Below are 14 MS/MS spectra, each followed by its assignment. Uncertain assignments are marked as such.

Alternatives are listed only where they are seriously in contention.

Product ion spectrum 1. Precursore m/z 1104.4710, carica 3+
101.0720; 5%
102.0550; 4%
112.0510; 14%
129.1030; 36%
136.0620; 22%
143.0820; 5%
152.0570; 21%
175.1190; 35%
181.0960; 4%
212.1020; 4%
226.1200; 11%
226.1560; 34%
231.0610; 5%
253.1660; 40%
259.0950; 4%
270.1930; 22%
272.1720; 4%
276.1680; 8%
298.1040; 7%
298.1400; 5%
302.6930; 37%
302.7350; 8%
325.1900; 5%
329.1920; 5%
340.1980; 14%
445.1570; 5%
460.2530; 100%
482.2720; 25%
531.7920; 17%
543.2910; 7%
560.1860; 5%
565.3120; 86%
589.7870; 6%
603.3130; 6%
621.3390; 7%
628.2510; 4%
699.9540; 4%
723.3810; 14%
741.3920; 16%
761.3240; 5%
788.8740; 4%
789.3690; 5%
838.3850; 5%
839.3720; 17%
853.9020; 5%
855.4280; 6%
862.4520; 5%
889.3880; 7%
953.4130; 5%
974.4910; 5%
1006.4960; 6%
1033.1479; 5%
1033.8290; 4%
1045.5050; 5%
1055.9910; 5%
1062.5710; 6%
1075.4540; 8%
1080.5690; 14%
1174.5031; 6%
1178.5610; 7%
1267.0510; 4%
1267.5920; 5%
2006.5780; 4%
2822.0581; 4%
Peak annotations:
imm E: 102.0550
y1+: 175.1190
int. NP: 212.1020
int. PK: 226.1560
int. DD: 231.0610
b2-NH3+: 253.1660
b2+: 270.1930
y2+: 276.1680
int. PEA: 298.1400
int. PKN: 340.1980
y4+: 460.2530
b4+: 482.2720
y5-H3PO4+: 543.2910
b5-H3PO4+: 565.3120
y10++: 589.7870
y7-H3PO4+: 741.3920
y7+: 839.3720
y8-H3PO4+: 855.4280
b8-H3PO4+: 862.4520
b7+: 889.3880
y8+: 953.4130
b9+: 1075.4540
y10-H3PO4+: 1080.5690
b10+: 1174.5031
y10+: 1178.5610
Best match: IRPDT[+79.9663]PEADVEADDEADDVPKNPTT[+79.9663]PSTR 0.95
Elemental formula: C130H209N37O60P2
Mass error: -0.1 ppm
Matched intensity: 60%

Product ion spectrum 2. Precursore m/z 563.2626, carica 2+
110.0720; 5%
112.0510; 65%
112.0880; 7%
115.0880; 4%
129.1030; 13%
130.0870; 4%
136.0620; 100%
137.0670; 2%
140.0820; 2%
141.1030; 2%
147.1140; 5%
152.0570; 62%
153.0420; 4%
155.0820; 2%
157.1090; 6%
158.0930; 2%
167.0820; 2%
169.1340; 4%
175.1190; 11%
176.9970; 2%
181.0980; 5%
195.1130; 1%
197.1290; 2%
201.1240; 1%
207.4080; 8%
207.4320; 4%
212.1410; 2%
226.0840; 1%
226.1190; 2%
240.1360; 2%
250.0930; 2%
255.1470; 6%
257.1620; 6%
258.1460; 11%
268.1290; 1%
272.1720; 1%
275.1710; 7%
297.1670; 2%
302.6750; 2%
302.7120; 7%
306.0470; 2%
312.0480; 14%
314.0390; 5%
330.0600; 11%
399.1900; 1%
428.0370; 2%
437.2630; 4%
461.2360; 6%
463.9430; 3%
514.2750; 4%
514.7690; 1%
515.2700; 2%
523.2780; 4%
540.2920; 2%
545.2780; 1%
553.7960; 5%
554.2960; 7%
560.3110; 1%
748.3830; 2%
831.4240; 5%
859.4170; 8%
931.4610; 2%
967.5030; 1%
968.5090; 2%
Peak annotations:
y1-H2O+: 129.1030
y1-NH3+: 130.0870
y1+: 147.1140
a2+: 169.1340
b2+: 197.1290
y2-H2O+: 257.1620
y2-NH3+: 258.1460
y2+: 275.1710
y4+: 461.2360
precursor-H3PO4++: 514.2750
y5+: 560.3110
y7+: 748.3830
y8-H3PO4+: 831.4240
Best match: VPT[+79.9663]STVADQK 0.85
Elemental formula: C44H77N12O20P
Mass error: -0.7 ppm
Matched intensity: 15%
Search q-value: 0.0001

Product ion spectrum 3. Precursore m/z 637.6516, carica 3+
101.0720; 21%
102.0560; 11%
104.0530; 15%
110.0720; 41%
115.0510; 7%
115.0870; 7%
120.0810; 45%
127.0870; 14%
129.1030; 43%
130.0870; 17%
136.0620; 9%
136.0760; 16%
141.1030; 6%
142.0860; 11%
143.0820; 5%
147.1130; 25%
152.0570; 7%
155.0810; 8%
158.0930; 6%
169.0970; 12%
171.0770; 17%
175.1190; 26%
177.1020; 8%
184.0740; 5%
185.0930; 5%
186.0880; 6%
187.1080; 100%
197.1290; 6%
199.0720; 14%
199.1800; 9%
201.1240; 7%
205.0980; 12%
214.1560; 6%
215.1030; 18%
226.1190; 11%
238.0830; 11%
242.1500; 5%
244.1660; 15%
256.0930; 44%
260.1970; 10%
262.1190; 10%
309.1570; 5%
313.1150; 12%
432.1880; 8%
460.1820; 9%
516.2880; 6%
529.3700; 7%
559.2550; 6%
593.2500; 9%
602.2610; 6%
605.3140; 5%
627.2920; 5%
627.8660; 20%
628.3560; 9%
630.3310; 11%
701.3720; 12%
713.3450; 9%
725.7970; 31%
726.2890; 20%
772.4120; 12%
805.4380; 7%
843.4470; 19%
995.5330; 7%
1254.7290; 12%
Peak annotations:
imm E: 102.0560
imm H: 110.0720
imm F: 120.0810
y1-H2O+: 129.1030
y1-NH3+: 130.0870
imm Y: 136.0760
y1+: 147.1130
b2-H3PO4+: 199.0720
int. PGA: 226.1190
b3-H3PO4+: 256.0930
y2+: 260.1970
int. GGF: 262.1190
b4-H3PO4+: 313.1150
b5-H3PO4+: 460.1820
y5+: 529.3700
b6-H3PO4+: 559.2550
int. PGATYH: 627.2920
y12++: 627.8660
y12+: 1254.7290
Best match: S[+79.9663]EGGFVPGATYHVGVLLK 0.90
Elemental formula: C85H132N21O27P
Mass error: -0.5 ppm
Matched intensity: 39%
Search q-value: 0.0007

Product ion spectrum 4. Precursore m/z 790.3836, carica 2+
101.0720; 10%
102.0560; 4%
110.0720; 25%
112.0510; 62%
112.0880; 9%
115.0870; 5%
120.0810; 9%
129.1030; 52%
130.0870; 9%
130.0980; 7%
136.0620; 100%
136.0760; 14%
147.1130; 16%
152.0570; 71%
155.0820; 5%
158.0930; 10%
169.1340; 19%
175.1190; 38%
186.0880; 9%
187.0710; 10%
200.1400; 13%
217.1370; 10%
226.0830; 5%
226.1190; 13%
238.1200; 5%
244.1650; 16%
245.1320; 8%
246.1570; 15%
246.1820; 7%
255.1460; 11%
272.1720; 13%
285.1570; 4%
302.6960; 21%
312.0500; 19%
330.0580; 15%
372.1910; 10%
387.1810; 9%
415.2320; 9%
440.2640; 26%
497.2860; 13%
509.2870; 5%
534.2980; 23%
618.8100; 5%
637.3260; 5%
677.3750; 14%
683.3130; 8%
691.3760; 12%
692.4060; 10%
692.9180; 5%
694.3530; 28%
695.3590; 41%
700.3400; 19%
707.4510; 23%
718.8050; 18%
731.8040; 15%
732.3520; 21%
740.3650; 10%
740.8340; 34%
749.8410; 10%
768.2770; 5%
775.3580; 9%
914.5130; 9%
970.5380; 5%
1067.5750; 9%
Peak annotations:
imm E: 102.0560
imm R-NH3: 112.0880
y1-H2O+: 129.1030
y1-NH3+: 130.0870
y1+: 147.1130
y2+: 246.1820
b4-H3PO4+: 497.2860
b11-H3PO4++: 618.8100
y7+: 707.4510
b6-H3PO4+: 775.3580
Best match: KERT[+79.9663]PT[+79.9663]PPPVAVK 0.90
Elemental formula: C64H112N18O24P2
Mass error: -2.9 ppm
Matched intensity: 14%
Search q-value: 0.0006

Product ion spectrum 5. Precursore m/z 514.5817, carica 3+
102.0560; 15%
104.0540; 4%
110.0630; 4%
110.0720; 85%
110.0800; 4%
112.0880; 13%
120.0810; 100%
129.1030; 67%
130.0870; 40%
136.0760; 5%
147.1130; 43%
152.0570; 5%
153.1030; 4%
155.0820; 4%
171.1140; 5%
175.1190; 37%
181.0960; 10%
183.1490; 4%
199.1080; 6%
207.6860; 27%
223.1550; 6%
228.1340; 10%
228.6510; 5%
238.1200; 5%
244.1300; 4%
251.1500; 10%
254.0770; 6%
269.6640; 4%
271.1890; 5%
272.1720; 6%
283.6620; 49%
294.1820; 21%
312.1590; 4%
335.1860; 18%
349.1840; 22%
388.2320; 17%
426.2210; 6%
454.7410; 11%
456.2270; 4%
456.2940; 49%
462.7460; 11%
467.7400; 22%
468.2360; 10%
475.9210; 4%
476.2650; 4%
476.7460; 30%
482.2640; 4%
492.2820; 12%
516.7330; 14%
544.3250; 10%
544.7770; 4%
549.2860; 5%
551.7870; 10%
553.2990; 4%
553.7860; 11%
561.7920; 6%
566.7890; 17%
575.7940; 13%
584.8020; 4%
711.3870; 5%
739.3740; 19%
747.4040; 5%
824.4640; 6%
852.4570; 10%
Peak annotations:
imm M: 104.0540
imm R-NH3: 112.0880
imm F: 120.0810
y1-H2O+: 129.1030
y1-NH3+: 130.0870
y1+: 147.1130
b5-H3PO4++: 283.6620
y2+: 294.1820
b6-H3PO4++: 349.1840
b8-H3PO4++: 426.2210
b9-H3PO4++: 476.7460
y4+: 492.2820
b9-H2O++: 516.7330
b11-H3PO4++: 575.7940
y7+: 747.4040
Best match: RRPSS[+79.9663]MPGTPTFK 0.65 or RRPS[+79.9663]SMPGTPTFK 0.35

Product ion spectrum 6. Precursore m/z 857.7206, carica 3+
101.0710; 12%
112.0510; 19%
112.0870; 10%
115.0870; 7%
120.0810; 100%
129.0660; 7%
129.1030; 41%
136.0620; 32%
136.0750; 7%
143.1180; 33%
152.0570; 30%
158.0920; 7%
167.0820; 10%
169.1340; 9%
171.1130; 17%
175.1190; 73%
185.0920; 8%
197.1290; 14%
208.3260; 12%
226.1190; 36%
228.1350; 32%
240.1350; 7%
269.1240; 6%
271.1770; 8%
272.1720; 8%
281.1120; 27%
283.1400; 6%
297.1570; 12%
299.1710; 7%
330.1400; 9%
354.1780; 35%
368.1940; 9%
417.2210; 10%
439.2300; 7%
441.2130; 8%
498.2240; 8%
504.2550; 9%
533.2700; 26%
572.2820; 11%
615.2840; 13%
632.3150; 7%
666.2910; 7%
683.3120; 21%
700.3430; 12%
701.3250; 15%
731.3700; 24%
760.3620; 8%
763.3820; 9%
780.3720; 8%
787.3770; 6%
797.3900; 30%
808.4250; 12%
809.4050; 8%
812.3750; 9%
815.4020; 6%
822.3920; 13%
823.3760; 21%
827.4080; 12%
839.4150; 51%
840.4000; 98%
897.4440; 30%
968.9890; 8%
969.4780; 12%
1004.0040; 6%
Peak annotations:
imm Q: 101.0710
imm R-NH3: 112.0870
a2+: 143.1180
y1-NH3+: 158.0920
b2+: 171.1130
y1+: 175.1190
b3+: 228.1350
a4+: 271.1770
b4+: 299.1710
b6-H3PO4+: 439.2300
y5+: 533.2700
y7+: 731.3700
y15-H3PO4++: 763.3820
y15++: 812.3750
y16-H3PO4++: 827.4080
y9-H3PO4+: 897.4440
y19-H3PO4++: 968.9890
Best match: GLGAAS[+79.9663]PSVQSLQGDKPS[+79.9663]PTPSSSR 0.85
Elemental formula: C100H169N31O44P2
Mass error: -0.6 ppm
Matched intensity: 28%
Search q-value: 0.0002

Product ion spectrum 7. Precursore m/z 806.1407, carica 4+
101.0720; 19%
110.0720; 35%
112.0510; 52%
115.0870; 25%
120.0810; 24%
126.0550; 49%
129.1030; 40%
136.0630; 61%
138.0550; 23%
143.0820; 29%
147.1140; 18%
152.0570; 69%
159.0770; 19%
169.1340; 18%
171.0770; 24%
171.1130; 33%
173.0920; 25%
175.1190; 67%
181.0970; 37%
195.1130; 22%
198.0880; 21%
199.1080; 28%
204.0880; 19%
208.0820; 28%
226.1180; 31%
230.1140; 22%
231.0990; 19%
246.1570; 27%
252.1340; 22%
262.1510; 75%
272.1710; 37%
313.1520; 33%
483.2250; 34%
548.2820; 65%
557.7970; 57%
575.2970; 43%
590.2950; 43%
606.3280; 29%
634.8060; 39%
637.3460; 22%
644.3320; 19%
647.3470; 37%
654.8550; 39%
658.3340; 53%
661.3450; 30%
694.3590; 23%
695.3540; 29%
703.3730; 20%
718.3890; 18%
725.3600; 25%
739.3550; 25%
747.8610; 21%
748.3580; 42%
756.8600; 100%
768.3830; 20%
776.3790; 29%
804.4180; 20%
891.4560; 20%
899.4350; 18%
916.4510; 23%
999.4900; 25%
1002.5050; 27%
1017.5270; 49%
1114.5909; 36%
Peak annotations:
imm Q: 101.0720
a2+: 115.0870
b2+: 143.0820
y1+: 175.1190
b3+: 230.1140
b4-H2O+: 313.1520
y5+: 548.2820
y11++: 557.7970
y12++: 606.3280
y6+: 647.3470
y13++: 654.8550
y7+: 718.3890
y10+: 1017.5270
y11+: 1114.5909
Best match: AASTST[+79.9663]PPPQQMSARPPQPPPPTTAVSASQR 0.40 or AASTSTPPPQQMS[+79.9663]ARPPQPPPPTTAVSASQR 0.30 or AASTS[+79.9663]TPPPQQMSARPPQPPPPTTAVSASQR 0.10 or AAST[+79.9663]STPPPQQMSARPPQPPPPTTAVSASQR 0.05

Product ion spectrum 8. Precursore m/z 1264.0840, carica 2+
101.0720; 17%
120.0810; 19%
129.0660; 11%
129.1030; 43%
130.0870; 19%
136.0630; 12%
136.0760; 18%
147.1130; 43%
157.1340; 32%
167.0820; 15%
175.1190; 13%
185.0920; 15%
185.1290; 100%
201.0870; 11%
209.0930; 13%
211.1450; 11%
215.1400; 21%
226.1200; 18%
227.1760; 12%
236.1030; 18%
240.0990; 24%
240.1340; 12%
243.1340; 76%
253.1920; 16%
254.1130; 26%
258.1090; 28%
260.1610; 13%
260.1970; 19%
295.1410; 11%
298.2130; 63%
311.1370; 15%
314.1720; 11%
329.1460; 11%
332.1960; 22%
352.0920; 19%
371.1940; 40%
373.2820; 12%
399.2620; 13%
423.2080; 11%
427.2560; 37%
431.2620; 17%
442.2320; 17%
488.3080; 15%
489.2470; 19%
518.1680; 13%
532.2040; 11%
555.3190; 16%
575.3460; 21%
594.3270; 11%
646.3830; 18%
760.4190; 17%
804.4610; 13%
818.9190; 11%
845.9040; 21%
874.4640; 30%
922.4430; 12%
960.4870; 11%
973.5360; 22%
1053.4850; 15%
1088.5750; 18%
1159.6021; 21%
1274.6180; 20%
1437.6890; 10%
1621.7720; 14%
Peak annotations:
imm Q: 101.0720
y1-H2O+: 129.1030
y1-NH3+: 130.0870
imm Y: 136.0760
y1+: 147.1130
a2+: 157.1340
int. PS-H2O: 167.0820
int. PS: 185.0920
b2+: 185.1290
int. LE-CO: 215.1400
int. QP: 226.1200
int. LL: 227.1760
int. EQ-H2O: 240.0990
int. LE: 243.1340
int. EQ: 258.1090
y2+: 260.1970
b3+: 298.2130
int. DVN: 329.1460
int. PSS[+79.9663]: 352.0920
int. LEQ: 371.1940
y3+: 373.2820
a4+: 399.2620
b4+: 427.2560
y4+: 488.3080
b5+: 555.3190
y5+: 575.3460
y6+: 646.3830
y7+: 760.4190
y16-H3PO4++: 845.9040
y8+: 874.4640
y9+: 973.5360
y11+: 1159.6021
y12+: 1274.6180
y13+: 1437.6890
y15+: 1621.7720
Best match: ALLEQPSS[+79.9663]PSYDADVNNASDLIK 0.90 or ALLEQPS[+79.9663]SPSYDADVNNASDLIK 0.05
Elemental formula: C105H168N27O43P
Mass error: +0.3 ppm
Matched intensity: 69%

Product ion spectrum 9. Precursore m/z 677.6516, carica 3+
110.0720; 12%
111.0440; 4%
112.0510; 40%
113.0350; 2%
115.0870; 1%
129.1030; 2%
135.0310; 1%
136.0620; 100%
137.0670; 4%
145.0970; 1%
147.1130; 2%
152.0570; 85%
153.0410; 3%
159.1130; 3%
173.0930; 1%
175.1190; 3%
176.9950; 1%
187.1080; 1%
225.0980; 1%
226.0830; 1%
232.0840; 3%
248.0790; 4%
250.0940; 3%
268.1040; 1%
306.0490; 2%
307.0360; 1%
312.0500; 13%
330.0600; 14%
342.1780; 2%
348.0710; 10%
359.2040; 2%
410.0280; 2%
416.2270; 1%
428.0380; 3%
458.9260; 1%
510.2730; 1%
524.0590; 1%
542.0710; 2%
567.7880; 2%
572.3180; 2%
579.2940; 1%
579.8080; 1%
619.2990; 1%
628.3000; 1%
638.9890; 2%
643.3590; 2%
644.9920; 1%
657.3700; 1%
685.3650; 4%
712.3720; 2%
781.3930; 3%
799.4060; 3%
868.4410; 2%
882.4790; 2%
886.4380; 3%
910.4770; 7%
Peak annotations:
imm H: 110.0720
a2+: 145.0970
b2+: 173.0930
y1+: 175.1190
y3-NH3+: 342.1780
y3+: 359.2040
b4+: 416.2270
b11++: 567.7880
y6+: 572.3180
y7+: 643.3590
precursor-H3PO4+++: 644.9920
a7+: 657.3700
b7+: 685.3650
y8-H3PO4+: 712.3720
y9-H3PO4+: 799.4060
a9+: 882.4790
y10-H3PO4+: 886.4380
b9+: 910.4770
Best match: TASRPTAPQHSSS[+79.9663]AGGVPSR 0.70 or TASRPTAPQHSS[+79.9663]SAGGVPSR 0.20

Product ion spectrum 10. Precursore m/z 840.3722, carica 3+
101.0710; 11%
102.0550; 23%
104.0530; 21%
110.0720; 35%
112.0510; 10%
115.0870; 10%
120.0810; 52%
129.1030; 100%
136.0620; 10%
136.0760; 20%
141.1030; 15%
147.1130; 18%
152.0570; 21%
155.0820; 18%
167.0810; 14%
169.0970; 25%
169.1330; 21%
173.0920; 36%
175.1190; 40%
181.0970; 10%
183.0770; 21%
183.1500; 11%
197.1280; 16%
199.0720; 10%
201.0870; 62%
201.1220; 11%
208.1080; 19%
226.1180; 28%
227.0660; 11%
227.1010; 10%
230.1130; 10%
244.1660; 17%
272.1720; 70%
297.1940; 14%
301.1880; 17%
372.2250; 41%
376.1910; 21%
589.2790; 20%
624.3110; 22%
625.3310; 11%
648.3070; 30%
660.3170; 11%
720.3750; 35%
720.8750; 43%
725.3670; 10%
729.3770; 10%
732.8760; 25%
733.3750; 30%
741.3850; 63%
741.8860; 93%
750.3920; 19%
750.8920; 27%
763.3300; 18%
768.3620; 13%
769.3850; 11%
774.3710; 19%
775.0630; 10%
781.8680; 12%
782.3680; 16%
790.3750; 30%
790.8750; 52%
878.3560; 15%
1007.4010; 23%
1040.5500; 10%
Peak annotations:
imm Q: 101.0710
a1+: 102.0550
imm H: 110.0720
a2+: 173.0920
y1+: 175.1190
b2-H2O+: 183.0770
b2+: 201.0870
y3+: 376.1910
y6+: 648.3070
y7+: 763.3300
y8+: 878.3560
y9+: 1007.4010
Best match: EAVPALHTIS[+79.9663]EAGGVEDDGSQNSR 0.45 or EAVPALHT[+79.9663]ISEAGGVEDDGSQNSR 0.45

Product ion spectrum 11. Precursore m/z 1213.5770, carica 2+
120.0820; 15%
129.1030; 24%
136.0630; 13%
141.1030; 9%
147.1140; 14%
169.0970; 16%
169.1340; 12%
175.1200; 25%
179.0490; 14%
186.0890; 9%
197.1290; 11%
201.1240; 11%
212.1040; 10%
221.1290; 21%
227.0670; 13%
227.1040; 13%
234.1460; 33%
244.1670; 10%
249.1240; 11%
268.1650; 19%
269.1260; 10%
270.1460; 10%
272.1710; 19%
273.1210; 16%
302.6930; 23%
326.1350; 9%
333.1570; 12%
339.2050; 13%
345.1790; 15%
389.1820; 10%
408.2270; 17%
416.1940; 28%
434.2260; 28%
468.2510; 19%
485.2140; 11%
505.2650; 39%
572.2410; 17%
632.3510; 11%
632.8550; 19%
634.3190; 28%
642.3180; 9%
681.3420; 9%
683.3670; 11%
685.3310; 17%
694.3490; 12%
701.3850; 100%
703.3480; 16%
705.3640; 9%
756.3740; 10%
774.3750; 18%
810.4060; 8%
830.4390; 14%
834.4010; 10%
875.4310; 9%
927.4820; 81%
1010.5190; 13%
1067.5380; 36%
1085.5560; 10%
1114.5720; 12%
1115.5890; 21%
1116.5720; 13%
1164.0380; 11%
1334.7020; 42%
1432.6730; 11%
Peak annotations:
imm F: 120.0820
y1-H2O+: 129.1030
int. PA-CO: 141.1030
y1+: 147.1140
int. PA: 169.0970
int. PV-CO: 169.1340
int. GGA: 186.0890
int. PV: 197.1290
int. SL: 201.1240
a2+: 221.1290
int. PE: 227.1040
y2+: 234.1460
b2+: 249.1240
int. PAV: 268.1650
int. TPA: 270.1460
int. GGAS: 273.1210
int. FGGA: 333.1570
int. PVAA: 339.2050
y3-H2O+: 345.1790
b5-H2O+: 416.1940
y4+: 434.2260
y5+: 505.2650
y7+: 701.3850
b8-H2O+: 703.3480
b9-H2O+: 774.3750
b10-H2O+: 875.4310
y9+: 927.4820
y10-H3PO4+: 1010.5190
y11-H3PO4+: 1067.5380
y14-H3PO4+: 1334.7020
y14+: 1432.6730
Best match: TFGGASSLATTPAVGT[+79.9663]PEPVAAESK 0.90
Elemental formula: C102H165N26O40P
Mass error: -0.8 ppm
Matched intensity: 61%
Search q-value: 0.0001

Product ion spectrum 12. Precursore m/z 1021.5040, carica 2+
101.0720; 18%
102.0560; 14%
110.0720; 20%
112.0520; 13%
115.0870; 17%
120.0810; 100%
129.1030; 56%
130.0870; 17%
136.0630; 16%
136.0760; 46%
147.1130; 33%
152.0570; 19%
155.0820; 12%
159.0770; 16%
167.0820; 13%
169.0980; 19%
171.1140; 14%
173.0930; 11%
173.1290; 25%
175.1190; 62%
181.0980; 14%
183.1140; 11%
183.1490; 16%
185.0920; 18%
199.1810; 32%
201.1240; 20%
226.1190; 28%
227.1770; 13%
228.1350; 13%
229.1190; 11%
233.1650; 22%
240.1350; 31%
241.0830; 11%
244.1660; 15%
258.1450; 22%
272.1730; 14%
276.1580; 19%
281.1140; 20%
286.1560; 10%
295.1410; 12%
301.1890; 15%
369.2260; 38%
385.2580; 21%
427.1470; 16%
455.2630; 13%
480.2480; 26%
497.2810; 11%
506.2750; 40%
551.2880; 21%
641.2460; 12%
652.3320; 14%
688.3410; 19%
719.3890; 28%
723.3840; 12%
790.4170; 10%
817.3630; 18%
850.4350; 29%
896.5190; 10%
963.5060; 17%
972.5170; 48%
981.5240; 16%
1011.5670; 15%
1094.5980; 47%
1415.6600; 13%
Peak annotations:
imm E: 102.0560
imm F: 120.0810
y1-H2O+: 129.1030
y1-NH3+: 130.0870
y1+: 147.1130
b2+: 159.0770
y2-H2O+: 258.1450
y2+: 276.1580
y4+: 480.2480
b11-H2O++: 497.2810
y5+: 551.2880
y6+: 652.3320
b8+: 688.3410
y8+: 850.4350
precursor-H3PO4++: 972.5170
b11+: 1011.5670
b12-H3PO4+: 1094.5980
Best match: TGSTAGGRPIIT[+79.9663]PTTAGFEK 0.90
Elemental formula: C85H141N24O32P
Mass error: +2.6 ppm
Matched intensity: 36%
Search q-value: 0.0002

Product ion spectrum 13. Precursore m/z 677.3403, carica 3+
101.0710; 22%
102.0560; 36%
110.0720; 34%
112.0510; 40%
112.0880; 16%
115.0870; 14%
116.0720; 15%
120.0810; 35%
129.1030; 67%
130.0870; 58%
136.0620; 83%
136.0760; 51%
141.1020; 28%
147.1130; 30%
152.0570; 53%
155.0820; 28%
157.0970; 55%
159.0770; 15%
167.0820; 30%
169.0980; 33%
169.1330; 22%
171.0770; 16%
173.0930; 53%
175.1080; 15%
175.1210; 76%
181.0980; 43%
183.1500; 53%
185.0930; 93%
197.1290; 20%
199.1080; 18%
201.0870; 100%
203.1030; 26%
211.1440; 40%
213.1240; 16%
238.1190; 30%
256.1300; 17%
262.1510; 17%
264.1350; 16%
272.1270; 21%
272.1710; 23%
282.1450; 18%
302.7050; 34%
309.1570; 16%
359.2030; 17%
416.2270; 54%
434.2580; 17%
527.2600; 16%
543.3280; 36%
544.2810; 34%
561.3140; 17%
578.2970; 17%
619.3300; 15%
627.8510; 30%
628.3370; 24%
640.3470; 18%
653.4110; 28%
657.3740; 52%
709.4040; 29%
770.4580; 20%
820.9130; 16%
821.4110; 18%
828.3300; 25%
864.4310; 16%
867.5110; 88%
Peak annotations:
imm Q: 101.0710
imm R-NH3: 112.0880
a2+: 169.1330
y1+: 175.1210
b2+: 197.1290
y2+: 262.1510
y5-NH3++: 264.1350
y3+: 359.2030
y4+: 416.2270
y8++: 434.2580
y5-NH3+: 527.2600
y5+: 544.2810
b7-H3PO4+: 578.2970
y6-NH3+: 640.3470
y6+: 657.3740
y7+: 770.4580
y8+: 867.5110
Best match: VPS[+79.9663]PSGASTPTTPLLQGPSR 0.40 or VPSPSGAST[+79.9663]PTTPLLQGPSR 0.20 or VPSPS[+79.9663]GASTPTTPLLQGPSR 0.10 or VPSPSGAS[+79.9663]TPTTPLLQGPSR 0.05

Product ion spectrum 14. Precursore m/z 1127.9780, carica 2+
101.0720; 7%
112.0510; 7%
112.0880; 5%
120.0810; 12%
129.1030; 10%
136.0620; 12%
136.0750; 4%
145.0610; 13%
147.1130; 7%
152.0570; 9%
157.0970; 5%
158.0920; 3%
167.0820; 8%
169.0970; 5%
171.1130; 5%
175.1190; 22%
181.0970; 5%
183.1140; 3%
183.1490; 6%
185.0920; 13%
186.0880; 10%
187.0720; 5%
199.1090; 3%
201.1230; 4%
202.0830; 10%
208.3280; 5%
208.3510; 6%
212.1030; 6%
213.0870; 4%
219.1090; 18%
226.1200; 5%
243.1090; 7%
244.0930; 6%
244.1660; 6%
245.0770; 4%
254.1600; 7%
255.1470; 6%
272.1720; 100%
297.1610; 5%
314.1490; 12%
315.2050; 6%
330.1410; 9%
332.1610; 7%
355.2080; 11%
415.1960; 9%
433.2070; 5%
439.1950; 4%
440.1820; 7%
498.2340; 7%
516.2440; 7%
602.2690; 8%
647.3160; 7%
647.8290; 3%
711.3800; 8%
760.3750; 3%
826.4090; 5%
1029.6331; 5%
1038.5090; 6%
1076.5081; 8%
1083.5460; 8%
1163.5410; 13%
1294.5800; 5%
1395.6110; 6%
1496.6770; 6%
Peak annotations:
imm Q: 101.0720
imm R-NH3: 112.0880
imm F: 120.0810
imm Y: 136.0750
b2+: 145.0610
int. PS-CO: 157.0970
y1-NH3+: 158.0920
int. PS-H2O: 167.0820
y1+: 175.1190
int. PS: 185.0920
int. GQ: 186.0880
b3+: 202.0830
int. QP: 226.1200
int. GGQ: 243.1090
int. DE: 245.0770
y2-H2O+: 254.1600
y2-NH3+: 255.1470
y2+: 272.1720
int. PSF-H2O: 314.1490
b4+: 330.1410
int. PSF: 332.1610
y3-H3PO4+: 355.2080
int. PSFT: 433.2070
y6-H3PO4+: 711.3800
y7-H3PO4+: 826.4090
y9-H3PO4+: 1076.5081
y10-H3PO4+: 1163.5410
y11-H3PO4+: 1294.5800
y12-H3PO4+: 1395.6110
y13-H3PO4+: 1496.6770
Best match: SGGQPSFTTMSSYDEVQT[+79.9663]PR 0.90
Elemental formula: C91H140N25O38PS
Mass error: +7.3 ppm
Matched intensity: 61%
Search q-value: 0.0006

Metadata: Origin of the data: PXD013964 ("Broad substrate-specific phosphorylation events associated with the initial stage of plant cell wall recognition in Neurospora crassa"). The sample under study is from Neurospora crassa. Proteins were cut into peptides with trypsin. What were the spectra measured on? Q Exactive.